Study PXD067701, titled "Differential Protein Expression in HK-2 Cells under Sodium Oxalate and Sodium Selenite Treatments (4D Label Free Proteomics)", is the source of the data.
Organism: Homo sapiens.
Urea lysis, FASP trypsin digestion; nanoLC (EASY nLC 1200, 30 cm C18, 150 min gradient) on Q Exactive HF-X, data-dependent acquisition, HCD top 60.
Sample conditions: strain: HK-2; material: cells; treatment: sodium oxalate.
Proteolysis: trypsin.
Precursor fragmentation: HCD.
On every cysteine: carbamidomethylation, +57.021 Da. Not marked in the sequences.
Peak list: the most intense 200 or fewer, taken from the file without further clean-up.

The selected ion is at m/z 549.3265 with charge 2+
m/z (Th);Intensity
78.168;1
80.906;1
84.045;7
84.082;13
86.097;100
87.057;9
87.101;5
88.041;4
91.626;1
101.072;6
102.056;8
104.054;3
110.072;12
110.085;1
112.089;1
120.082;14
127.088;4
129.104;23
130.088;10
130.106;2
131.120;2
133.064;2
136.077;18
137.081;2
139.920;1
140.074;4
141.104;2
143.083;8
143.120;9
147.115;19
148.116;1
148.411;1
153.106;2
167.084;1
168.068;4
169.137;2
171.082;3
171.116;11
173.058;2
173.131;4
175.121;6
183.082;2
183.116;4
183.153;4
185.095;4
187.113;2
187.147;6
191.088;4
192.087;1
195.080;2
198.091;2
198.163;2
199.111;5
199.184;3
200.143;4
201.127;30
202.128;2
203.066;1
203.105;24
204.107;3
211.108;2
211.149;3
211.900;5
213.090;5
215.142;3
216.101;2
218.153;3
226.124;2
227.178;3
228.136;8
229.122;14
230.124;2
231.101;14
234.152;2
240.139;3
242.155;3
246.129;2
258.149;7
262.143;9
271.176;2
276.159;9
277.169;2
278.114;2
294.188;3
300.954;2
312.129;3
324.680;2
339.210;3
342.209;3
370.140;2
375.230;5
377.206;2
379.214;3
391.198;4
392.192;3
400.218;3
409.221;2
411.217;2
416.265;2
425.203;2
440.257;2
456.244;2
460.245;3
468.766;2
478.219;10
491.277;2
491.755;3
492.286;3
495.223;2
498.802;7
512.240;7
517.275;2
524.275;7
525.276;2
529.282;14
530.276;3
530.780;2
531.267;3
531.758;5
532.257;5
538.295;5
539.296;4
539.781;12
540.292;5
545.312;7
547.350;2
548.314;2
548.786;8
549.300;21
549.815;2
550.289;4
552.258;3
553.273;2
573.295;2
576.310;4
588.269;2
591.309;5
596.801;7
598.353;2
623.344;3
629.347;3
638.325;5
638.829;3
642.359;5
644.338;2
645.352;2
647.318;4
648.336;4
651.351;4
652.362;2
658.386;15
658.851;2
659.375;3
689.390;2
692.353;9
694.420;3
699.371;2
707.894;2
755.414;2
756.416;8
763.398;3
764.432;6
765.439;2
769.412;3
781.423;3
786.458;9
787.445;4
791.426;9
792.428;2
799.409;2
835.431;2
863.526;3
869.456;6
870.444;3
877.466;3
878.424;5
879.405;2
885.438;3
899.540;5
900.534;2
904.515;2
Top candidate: TPLQLEIQR, fairly confident, 85%
Elemental formula: C48H84N14O15
Calculated mass: 1096.6241 Da
Precursor mass error: +13.1 ppm
Bond coverage: 7 of 8
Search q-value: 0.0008
Fragment ions: 84.045: immonium E-H2O, 86.097: immonium L/I, 87.101: immonium L/I 13C, 101.072: immonium Q, 102.056: immonium E, 112.089: immonium R-NH3, 171.116: a2, 175.121: y1, 199.111: b2, 294.188: b3-H2O, 339.210: int PLQ, 416.265: y3, 440.257: b4, 498.802: y8^2, 545.312: y4, 694.420: int PLQLEI, 786.458: y6, 899.540: y7